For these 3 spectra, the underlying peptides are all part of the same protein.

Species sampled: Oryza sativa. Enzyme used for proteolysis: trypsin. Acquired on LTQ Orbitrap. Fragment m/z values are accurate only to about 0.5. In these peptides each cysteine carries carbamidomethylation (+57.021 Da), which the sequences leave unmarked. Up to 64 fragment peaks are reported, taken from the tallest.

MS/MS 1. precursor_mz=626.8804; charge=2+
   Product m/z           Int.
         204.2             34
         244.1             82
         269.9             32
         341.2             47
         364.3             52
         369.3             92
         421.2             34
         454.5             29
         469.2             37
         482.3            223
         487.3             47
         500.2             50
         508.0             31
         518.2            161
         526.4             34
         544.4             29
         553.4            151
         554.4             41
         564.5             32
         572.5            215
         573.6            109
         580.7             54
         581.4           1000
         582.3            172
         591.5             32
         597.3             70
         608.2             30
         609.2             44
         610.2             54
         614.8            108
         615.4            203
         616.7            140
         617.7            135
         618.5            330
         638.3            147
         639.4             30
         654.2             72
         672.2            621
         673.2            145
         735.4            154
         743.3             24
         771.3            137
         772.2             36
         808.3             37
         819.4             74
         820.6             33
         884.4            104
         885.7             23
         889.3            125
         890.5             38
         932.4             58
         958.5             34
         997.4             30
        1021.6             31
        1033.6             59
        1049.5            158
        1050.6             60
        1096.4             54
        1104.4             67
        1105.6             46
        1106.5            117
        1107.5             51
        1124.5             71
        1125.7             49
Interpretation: RVILVGPPGCGK
Match probability: 0.99
Competing matches: none
Peak annotations:
* 204.2 = y2
* 421.2 = y4
* 518.2 = y5
* 615.4 = y6
* 672.2 = y7
* 771.3 = y8
* 884.4 = y9
* 369.3 = b3
* 482.3 = b4
* 581.4 = b5
* 638.3 = b6
* 735.4 = b7
* 1049.5 = b10
* 1106.5 = b11
* 500.2 = y5-H2O
* 564.5 = b5-NH3
* 341.2 = a3
* 553.4 = a5
* 1021.6 = a10
* 582.3 = b5 iso1
* 639.4 = b6 iso1
* 673.2 = y7 iso1
* 772.2 = y8 iso1
* 1050.6 = b10 iso1
* 1107.5 = b11 iso1

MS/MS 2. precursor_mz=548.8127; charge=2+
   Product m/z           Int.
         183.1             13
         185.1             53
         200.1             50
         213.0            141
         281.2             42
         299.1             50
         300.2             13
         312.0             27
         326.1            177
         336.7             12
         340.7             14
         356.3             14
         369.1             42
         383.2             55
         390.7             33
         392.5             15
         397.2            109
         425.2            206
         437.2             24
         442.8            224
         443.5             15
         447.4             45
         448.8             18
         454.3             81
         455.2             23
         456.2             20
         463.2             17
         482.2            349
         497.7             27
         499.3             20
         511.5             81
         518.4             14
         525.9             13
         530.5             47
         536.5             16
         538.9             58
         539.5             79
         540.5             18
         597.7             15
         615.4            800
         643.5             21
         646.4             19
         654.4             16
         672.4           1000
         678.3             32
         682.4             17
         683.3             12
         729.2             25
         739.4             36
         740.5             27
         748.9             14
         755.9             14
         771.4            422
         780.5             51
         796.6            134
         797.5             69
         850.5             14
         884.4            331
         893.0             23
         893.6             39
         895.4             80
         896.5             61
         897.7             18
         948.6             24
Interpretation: VILVGPPGCGK
Match probability: 0.99
Competing matches: none
Peak annotations:
* 615.4 = y6
* 672.4 = y7
* 771.4 = y8
* 884.4 = y9
* 442.8 = y9++
* 499.3 = y10++
* 213.0 = b2
* 326.1 = b3
* 425.2 = b4
* 482.2 = b5
* 893.6 = b9
* 185.1 = a2
* 397.2 = a4
* 454.3 = a5

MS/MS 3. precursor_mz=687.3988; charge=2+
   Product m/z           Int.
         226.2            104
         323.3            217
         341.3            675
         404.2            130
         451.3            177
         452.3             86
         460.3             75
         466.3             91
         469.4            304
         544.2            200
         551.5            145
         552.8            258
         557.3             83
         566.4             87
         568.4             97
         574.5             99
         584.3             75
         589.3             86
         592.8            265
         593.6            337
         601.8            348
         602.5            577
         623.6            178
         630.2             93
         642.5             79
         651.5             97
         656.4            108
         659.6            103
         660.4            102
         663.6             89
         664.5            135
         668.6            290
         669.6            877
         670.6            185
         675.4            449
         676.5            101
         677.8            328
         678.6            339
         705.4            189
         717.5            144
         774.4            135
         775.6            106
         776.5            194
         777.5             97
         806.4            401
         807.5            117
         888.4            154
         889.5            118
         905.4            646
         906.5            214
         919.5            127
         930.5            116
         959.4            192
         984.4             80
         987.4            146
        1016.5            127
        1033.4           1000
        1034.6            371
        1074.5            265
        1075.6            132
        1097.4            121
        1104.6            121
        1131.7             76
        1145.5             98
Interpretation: GIVANLHAEKPPK
Match probability: 0.99
Competing matches: none
Peak annotations:
* 469.4 = y4
* 669.6 = y6
* 806.4 = y7
* 919.5 = y8
* 460.3 = y8++
* 1033.4 = y9
* 1104.6 = y10
* 552.8 = y10++
* 602.5 = y11++
* 568.4 = b6
* 705.4 = b7
* 776.5 = b8
* 905.4 = b9
* 226.2 = y2-H2O
* 888.4 = b9-NH3
* 323.3 = b4-H2O or y3-H2O
* 341.3 = y3 or b4
* 451.3 = y4-H2O or y8-H2O++
* 1016.5 = b10-NH3 or y9-NH3
* 678.6 = precursor-H2O++
* 670.6 = y6 iso1
* 777.5 = b8 iso1
* 807.5 = y7 iso1
* 906.5 = b9 iso1
* 1034.6 = y9 iso1

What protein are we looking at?
Adenylate kinase 3 (ADK-A, Q08479).

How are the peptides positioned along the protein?
RVILVGPPGCGK (30-41), VILVGPPGCGK (31-41), GIVANLHAEKPPK (218-230).

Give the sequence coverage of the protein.
The peptides include 25 of the 241 residues of the protein (10%).